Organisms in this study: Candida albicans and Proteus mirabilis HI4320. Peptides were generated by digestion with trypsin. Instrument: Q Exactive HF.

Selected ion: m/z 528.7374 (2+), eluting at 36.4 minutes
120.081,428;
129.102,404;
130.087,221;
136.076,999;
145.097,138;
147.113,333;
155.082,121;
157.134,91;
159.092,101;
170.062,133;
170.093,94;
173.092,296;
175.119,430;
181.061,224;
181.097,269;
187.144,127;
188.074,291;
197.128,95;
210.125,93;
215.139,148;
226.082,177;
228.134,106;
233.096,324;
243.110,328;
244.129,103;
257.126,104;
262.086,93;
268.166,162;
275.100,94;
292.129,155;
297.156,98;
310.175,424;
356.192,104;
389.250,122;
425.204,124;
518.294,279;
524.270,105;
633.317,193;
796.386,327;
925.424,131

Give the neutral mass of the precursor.
With 1.00728 as the proton mass, (m/z − 1.00728) × 2 = 1055.460 Da.

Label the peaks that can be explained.
y1 +R at 175.119, y3 +TL at 389.250, y4 +E at 518.294, y5 +D at 633.317, y6 +Y at 796.386, y7 +E at 925.424, a2 at 233.096, immonium Y at 136.076

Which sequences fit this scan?
MEYDETLR (99%)

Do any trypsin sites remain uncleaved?
It has none.

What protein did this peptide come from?
Small ribosomal subunit protein uS9 (rpsI, B4EXM0, Proteus mirabilis), residues 88 to 95.

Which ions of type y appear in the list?
y1, y3, y4, y5, y6 and y7.